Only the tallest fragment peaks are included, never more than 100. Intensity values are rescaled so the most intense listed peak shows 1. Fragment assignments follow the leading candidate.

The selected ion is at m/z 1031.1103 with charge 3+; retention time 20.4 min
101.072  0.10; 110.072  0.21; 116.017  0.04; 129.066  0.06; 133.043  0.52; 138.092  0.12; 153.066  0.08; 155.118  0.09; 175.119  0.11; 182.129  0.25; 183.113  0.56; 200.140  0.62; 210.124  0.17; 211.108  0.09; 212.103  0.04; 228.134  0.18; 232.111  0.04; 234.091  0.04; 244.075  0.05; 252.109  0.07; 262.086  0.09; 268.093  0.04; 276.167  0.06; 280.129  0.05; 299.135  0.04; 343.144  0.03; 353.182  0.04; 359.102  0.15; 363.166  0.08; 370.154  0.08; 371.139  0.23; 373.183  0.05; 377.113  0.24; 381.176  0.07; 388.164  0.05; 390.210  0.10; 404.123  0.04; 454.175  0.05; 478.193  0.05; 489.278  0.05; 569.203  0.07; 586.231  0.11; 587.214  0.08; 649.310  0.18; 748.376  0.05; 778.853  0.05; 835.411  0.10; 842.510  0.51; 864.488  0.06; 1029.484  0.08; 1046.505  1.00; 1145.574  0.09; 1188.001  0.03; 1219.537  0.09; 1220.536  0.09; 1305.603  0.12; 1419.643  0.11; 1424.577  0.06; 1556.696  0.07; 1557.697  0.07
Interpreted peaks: 175.12 -> y_1 | 276.17 -> y_2 | 390.21 -> y_3 | 489.28 -> y_4 | 649.31 -> y_5 | 748.38 -> y_6 | 835.41 -> y_7 | 1046.51 -> y_9 | 1145.57 -> y_10 | 1305.60 -> y_11 | 1419.64 -> y_12 | 1556.70 -> y_13 | 778.85 -> y_13 2+ | 1188.00 -> y_20 2+ | 228.13 -> b_2 | 388.16 -> b_3 | 373.18 -> y_3-NH3 | 1029.48 -> y_9-NH3 | 210.12 -> b_2-H2O | 211.11 -> b_2-NH3 | 370.15 -> b_3-H2O | 371.14 -> b_3-NH3 | 586.23 -> b_5-H2O | 587.21 -> b_5-NH3 | 101.07 -> a_1 | 200.14 -> a_2 | 212.10 -> internal PN | 234.09 -> internal C[Carbamidomethyl]T-CO | 244.08 -> internal C[Carbamidomethyl]T-H2O | 252.11 -> internal HN | 262.09 -> internal C[Carbamidomethyl]T | 299.14 -> internal PNS | 359.10 -> internal C[Carbamidomethyl]TD-H2O | 377.11 -> internal C[Carbamidomethyl]TD | 404.12 -> internal NEC[Carbamidomethyl] | 110.07 -> immonium H | 133.04 -> immonium C(cam) | 1557.70 -> y_13 13C
Best match: QVC[Carbamidomethyl]TDINEC[Carbamidomethyl]ETGQHNC[Carbamidomethyl]VPNSVC[Carbamidomethyl]VNTR
Est. probability: 99%
Molecular formula: C120H195N41O47S4; Error: +2.5 ppm; Backbone bonds with an ion: 15 of 25; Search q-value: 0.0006; Measured neutral mass: 3090.309 Da; Order taken from the database: Q1-V2, T4-I6, N7-Q13, P18-N19

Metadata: Species sampled: Mus musculus. Conditions of this sample: material: plantaris tendon; genotype: scleraxis mutant; treatment: mechanical overload; time: 14 days overload; extract: 4 M guanidine-HCl soluble fraction. Protease used: trypsin. Instrument: Q Exactive.